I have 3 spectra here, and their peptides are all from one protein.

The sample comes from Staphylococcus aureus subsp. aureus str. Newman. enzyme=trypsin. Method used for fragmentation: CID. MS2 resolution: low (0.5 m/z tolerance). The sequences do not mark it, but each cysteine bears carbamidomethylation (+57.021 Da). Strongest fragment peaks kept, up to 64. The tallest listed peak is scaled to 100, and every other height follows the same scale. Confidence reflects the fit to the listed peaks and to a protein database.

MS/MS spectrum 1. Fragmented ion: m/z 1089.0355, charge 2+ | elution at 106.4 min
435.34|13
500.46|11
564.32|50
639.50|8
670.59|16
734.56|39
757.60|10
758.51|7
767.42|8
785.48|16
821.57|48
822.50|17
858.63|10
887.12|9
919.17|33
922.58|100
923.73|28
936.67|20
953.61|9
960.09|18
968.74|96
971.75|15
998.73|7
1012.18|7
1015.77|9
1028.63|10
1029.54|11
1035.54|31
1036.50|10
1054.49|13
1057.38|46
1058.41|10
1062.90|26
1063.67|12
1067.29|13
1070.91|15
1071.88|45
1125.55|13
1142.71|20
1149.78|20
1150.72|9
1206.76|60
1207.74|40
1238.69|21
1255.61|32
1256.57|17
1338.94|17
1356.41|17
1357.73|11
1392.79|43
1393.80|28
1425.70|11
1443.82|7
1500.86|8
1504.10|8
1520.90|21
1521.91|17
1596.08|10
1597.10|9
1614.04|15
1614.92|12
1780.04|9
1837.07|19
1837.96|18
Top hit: IQVGGSDQWGNITSGIELM(+15.99)R, confident
Ion assignments:
435.34: y3
564.32: y4
734.56: y6
821.57: y7
922.58: y8
1035.54: y9
1149.78: y10
1206.76: y11
1392.79: y12
1520.90: y13
1780.04: y16
1837.07: y17
919.17: y17^2
968.74: y18^2
785.48: b8
1028.63: b10
1142.71: b11
1255.61: b12
1443.82: b14
1500.86: b15
1614.04: b16
639.50: b7-H2O
767.42: b8-H2O
953.61: b9-H2O
1125.55: b11-NH3
1238.69: b12-NH3
757.60: a8
822.50: y7+i
923.73: y8+i
1036.50: y9+i
1150.72: y10+i
1207.74: y11+i
1256.57: b12+i
1393.80: y12+i
1521.91: y13+i
1614.92: b16+i
1837.96: y17+i

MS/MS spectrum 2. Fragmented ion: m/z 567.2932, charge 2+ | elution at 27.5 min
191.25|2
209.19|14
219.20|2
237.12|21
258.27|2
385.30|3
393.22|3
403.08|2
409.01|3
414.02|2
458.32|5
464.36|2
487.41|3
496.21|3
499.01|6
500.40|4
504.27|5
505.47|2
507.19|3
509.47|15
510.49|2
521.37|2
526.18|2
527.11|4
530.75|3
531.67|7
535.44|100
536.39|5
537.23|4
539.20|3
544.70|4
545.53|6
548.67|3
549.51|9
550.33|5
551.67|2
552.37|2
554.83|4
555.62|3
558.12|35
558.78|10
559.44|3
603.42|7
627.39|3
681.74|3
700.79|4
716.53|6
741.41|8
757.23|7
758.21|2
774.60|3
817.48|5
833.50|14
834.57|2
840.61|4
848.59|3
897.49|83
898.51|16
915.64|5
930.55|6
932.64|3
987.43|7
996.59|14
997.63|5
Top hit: HVGVNYM(+15.99)LGK, confident
Ion assignments:
464.36: y4
627.39: y5
741.41: y6
897.49: y8
996.59: y9
237.12: b2
393.22: b4
817.48: b7
930.55: b8
987.43: b9
219.20: b2-H2O
209.19: a2
558.12: precursor-H2O^2
898.51: y8+i
997.63: y9+i

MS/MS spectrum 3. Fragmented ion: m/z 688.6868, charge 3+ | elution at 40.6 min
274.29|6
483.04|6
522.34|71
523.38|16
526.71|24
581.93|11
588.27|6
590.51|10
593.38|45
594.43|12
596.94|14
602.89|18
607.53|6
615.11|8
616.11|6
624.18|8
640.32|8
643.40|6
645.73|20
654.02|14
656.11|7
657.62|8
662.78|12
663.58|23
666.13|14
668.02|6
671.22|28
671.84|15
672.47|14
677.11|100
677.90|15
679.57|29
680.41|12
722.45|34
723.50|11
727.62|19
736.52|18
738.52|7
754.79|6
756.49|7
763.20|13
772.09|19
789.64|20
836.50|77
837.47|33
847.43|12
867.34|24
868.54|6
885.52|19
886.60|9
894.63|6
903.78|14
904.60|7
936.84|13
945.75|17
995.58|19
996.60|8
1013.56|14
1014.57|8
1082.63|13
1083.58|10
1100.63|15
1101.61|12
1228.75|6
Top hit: EEIDRLEQSKNEAPHLR, confident
Ion assignments:
522.34: y4
593.38: y5
722.45: y6
836.50: y7
483.04: y8^2
590.51: y10^2
789.64: y13^2
847.43: y14^2
903.78: y15^2
602.89: y15^3
643.40: b5
756.49: b6
885.52: b7
1013.56: b8
1100.63: b9
1228.75: b10
615.11: b10^2
671.84: b11^2
736.52: b12^2
772.09: b13^2
945.75: b16^2
894.63: y15-H2O^2
738.52: b6-H2O
727.62: b12-H2O^2
526.71: y13^3 or y9^2
523.38: y4+i
594.43: y5+i
723.50: y6+i
837.47: y7+i
886.60: b7+i
1014.57: b8+i
1101.61: b9+i

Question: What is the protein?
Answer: Tyrosine--tRNA ligase (tyrS, A6QHR2).

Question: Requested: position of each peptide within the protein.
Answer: HVGVNYMLGK (143-152), IQVGGSDQWGNITSGIELMR (189-208), EEIDRLEQSKNEAPHLR (277-293).

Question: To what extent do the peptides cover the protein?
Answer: Sequence coverage: 47/420 residues, 11%.